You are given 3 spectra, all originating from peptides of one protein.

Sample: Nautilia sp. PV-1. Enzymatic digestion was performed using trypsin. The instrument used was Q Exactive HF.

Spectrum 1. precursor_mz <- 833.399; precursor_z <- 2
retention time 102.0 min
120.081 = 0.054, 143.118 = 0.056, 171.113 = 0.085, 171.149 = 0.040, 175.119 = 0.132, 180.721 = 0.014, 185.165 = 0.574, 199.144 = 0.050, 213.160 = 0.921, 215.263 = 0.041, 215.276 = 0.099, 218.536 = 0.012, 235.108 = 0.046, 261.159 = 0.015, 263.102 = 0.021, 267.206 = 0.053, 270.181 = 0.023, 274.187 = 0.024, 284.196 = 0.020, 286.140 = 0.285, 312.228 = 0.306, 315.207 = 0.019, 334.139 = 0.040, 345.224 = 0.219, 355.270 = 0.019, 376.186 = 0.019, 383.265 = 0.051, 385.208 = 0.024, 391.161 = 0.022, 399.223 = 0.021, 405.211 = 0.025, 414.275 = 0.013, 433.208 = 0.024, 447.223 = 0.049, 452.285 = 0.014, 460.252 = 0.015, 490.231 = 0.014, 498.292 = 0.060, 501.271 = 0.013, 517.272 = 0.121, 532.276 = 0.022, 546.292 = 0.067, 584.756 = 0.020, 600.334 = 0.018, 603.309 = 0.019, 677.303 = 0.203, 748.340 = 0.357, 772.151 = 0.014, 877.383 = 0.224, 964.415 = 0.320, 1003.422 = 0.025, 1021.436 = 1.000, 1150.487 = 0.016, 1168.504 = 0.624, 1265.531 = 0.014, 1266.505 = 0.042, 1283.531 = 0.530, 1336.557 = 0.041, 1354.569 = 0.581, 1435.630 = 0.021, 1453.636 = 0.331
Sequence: LVVADFGSEAC[Carbamidomethyl]GDAVR (99%)
Assigned peaks: y10 (1021.436) | b2 (213.160) | y11 (1168.504) | y13 (1354.569) | a2 (185.165) | y12 (1283.531) | y7 (748.340) | y14 (1453.636) | y9 (964.415) | b3 (312.228) | VAD internal (286.140) | y8 (877.383) | y3 (345.224) | y6 (677.303) | y1 (175.119) | y5 (517.272) | VA internal (171.113) | b5 (498.292) | VA-CO internal (143.118) | immonium F (120.081) | b4 (383.265) | VV internal (199.144) | DF-CO internal (235.108) | y12-NH3 (1266.505) | y13-H2O (1336.557) | VV-CO internal (171.149) | ADF internal (334.139) | y10-H2O (1003.422) | VADF internal (433.208) | y2 (274.187) | VVAD internal (385.208) | VVA internal (270.181) | ADFG internal (391.161) | y14-H2O (1435.630) | DF internal (263.102) | y11++ (584.756) | a4 (355.270) | y11-H2O (1150.487) | y4 (460.252) | y12-H2O (1265.531)

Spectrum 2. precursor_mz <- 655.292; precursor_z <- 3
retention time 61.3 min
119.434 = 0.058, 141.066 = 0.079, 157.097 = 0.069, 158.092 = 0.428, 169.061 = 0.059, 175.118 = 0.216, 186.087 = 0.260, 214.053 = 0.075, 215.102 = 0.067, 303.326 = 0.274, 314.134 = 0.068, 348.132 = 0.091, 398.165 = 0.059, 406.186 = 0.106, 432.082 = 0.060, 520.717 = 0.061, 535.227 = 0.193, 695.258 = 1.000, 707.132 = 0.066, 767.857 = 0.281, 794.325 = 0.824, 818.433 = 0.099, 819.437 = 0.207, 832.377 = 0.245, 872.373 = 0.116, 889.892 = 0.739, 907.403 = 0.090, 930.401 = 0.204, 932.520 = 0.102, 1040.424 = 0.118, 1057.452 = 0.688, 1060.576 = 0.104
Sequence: NADELRDNEIVC[Carbamidomethyl]EC[Carbamidomethyl]AR (99%)
Assigned peaks: y5 (695.258) | y6 (794.325) | y14++ (889.892) | b9 (1057.452) | a2 (158.092) | y12++ (767.857) | b2 (186.087) | y13++ (832.377) | y1 (175.118) | y4 (535.227) | b9-NH3 (1040.424) | y3 (406.186) | y5++ (348.132) | y7 (907.403) | b9-NH3++ (520.717) | b2-NH3 (169.061)

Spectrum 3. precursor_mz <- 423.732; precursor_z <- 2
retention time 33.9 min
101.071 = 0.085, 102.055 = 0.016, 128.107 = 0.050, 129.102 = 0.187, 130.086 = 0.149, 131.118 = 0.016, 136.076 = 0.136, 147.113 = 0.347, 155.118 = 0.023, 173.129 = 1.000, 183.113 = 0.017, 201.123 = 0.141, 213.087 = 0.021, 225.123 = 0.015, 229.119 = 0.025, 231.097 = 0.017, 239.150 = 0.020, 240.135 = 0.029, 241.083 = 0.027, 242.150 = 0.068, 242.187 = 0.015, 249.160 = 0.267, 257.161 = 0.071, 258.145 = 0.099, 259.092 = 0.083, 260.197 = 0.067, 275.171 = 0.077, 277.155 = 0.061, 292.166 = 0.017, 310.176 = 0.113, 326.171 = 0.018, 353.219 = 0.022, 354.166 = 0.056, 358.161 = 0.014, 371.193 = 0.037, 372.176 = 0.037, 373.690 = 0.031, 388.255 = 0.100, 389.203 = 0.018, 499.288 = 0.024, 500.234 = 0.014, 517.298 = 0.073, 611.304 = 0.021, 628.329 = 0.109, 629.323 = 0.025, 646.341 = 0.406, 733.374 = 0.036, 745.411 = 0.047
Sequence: TVEELQK (99%)
Assigned peaks: a2 (173.129) | y5 (646.341) | y1 (147.113) | y1-H2O (129.102) | y1-NH3 (130.086) | b2 (201.123) | y5-H2O (628.329) | y3 (388.255) | y2-NH3 (258.145) | immonium Q (101.071) | EE internal (259.092) | y2 (275.171) | y4 (517.298) | y2-H2O (257.161) | LQ internal (242.150) | EEL-H2O internal (354.166) | y6 (745.411) | EEL internal (372.176) | ELQ internal (371.193) | EE-H2O internal (241.083) | VE internal (229.119) | y4-H2O (499.288) | EE-CO internal (231.097) | b2-H2O (183.113) | immonium E (102.055) | VEE internal (358.161) | EELQ internal (500.234)

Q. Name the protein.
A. Nitrogen fixation protein NifU (NAMH_0813, B9L9A8, Nautilia profundicola).

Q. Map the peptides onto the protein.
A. LVVADFGSEACGDAVR (44-59), NADELRDNEIVCECAR (150-165), TVEELQK (182-188).

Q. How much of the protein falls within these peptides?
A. A total of 39 of 321 residues (12%).